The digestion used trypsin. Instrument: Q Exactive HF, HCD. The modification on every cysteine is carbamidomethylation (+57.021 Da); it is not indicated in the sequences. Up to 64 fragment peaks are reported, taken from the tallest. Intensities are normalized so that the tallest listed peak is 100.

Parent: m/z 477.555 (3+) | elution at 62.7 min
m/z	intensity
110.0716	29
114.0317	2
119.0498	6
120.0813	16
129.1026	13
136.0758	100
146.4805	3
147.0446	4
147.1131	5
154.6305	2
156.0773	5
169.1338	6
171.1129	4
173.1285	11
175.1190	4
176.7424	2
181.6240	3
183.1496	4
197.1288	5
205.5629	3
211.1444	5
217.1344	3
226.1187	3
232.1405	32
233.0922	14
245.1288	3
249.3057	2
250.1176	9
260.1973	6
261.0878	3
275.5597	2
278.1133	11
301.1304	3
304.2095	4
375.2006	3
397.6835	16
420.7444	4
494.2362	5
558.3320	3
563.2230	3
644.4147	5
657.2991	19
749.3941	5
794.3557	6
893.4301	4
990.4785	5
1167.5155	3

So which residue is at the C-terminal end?
It is arginine (R).

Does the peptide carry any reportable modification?
No, nothing to report.

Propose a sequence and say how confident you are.
YNYPVHYFDGR (99%)

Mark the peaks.
ion	m/z
imm(H)	110.0716
imm(F)	120.0813
imm(Y)	136.0758
int. PV-CO	169.1338
y1	175.1190
int. PV	197.1288
y2	232.1405
a2	250.1176
b2-NH3	261.0878
b2	278.1133
int. HY	301.1304
y6^2	397.6835
y4	494.2362
int. HYFD	563.2230
y5	657.2991
y6	794.3557
y7	893.4301
y8	990.4785

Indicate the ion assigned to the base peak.
m/z 136.0758 represents imm(Y), namely the immonium ion of tyrosine.